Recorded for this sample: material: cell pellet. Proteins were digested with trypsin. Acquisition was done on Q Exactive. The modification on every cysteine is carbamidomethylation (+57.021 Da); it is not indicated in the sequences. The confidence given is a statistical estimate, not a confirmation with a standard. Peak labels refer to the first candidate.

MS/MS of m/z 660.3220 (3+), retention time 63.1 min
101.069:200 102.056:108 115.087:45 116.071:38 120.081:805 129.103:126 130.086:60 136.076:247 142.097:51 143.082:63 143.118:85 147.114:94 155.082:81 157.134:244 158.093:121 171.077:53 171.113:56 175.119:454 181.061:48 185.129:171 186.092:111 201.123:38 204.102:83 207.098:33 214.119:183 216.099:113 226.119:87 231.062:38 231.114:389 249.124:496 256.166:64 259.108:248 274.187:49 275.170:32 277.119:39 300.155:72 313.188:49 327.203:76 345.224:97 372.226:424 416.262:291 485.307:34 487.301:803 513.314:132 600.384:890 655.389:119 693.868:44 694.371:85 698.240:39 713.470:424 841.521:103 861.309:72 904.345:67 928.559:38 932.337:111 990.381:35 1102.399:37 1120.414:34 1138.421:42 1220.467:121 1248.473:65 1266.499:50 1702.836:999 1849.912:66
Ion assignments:
175.119,y1 +R
274.187,y2 +V
345.224,y3 +A
416.262,y4 +A
487.301,y5 +A
600.384,y6 +L
713.470,y7 +I
841.521,y8 +Q
928.559,y9 +S
1702.836,y17
1849.912,y18 +F
277.119,b2 +EF
1138.421,b11
1266.499,b12 +Q
158.093,y1-17
259.108,b2-18
698.240,b7-18
861.309,b8-18
932.337,b9-18
1120.414,b11-18
1248.473,b12-18
102.056,a1
249.124,a2
115.087,AA-28 internal
143.082,AA internal
143.118,AV-28 internal
157.134,LA-28 internal
171.113,AV internal
185.129,LA internal
214.119,AAA internal
216.099,SQ internal
256.166,LAA internal
313.188,AAAV internal
327.203,LAAA internal
120.081,Imm-F
136.076,Imm-Y
Rank 1: EFGGSDTYATSQILAAAVR with a sodium ion in place of a proton (+21.982 Da) (unlocalised)
How sure: 0.90
Protein match: Electron transfer flavoprotein alpha/beta-subunit N-terminal domain-containing protein (HMPREF9195_00089, A0AA87NU80)